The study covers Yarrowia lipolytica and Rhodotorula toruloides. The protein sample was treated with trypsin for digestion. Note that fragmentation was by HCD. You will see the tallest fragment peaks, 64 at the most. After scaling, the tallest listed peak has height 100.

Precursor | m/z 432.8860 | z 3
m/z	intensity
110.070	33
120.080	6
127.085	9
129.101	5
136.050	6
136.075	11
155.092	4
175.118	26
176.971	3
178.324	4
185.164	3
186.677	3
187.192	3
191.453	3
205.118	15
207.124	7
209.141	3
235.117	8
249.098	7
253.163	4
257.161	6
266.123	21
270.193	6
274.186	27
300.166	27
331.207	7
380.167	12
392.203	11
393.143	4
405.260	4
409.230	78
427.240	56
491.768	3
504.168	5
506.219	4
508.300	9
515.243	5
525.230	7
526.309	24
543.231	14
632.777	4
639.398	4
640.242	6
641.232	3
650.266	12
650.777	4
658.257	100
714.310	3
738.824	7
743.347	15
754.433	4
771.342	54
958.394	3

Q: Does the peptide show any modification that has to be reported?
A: Yes. Present: oxidation on H9.

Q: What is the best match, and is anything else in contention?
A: HQGGYDIVH(ox)VR, probable, 90%

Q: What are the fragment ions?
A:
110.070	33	immonium H
120.080	6	unknown
127.085	9	unknown
129.101	5	unknown
136.050	6	unknown
136.075	11	immonium Y
155.092	4	unknown
175.118	26	y1
176.971	3	unknown
178.324	4	unknown
185.164	3	unknown
186.677	3	unknown
187.192	3	unknown
191.453	3	unknown
205.118	15	unknown
207.124	7	unknown
209.141	3	unknown
235.117	8	unknown
249.098	7	b2-NH3
253.163	4	unknown
257.161	6	y2-NH3
266.123	21	b2
270.193	6	unknown
274.186	27	y2
300.166	27	unknown
331.207	7	unknown
380.167	12	b4
392.203	11	unknown
393.143	4	internal GGYD
405.260	4	unknown
409.230	78	y3-H2O
427.240	56	y3
491.768	3	unknown
504.168	5	unknown
506.219	4	unknown
508.300	9	y4-H2O
515.243	5	unknown
525.230	7	unknown
526.309	24	y4
543.231	14	b5
632.777	4	unknown
639.398	4	y5
640.242	6	b6-H2O
641.232	3	b6-NH3
650.266	12	unknown
650.777	4	unknown
658.257	100	b6
714.310	3	unknown
738.824	7	unknown
743.347	15	a7
754.433	4	unknown
771.342	54	b7
958.394	3	unknown